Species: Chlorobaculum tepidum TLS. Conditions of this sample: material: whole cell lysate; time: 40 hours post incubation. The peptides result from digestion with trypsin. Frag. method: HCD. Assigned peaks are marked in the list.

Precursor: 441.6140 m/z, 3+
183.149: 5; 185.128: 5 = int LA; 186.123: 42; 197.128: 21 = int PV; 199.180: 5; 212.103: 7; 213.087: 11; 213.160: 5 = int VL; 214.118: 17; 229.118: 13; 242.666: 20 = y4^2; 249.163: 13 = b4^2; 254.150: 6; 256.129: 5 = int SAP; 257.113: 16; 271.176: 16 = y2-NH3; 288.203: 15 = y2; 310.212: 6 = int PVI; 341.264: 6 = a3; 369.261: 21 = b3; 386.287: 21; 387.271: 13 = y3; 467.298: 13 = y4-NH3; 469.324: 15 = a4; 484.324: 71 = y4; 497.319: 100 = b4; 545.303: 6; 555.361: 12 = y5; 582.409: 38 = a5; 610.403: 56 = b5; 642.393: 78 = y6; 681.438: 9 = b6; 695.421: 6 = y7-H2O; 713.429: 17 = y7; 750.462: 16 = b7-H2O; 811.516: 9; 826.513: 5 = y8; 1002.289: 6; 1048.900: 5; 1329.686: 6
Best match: RVLQLASAPVIR - 0.99
Molecular formula: C59H107N19O15; Calculated monoisotopic mass: 1321.8194 Da; Precursor error: +0.6 ppm; Intensity explained: 77%; Bond coverage: 8 of 11; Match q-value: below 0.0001; Protein: N-acetylmuramoyl-L-alanine amidase (amiB, Q8KGB4); Organism: Chlorobaculum tepidum; Residues whose order the peaks leave open: R1-L3, I11-R12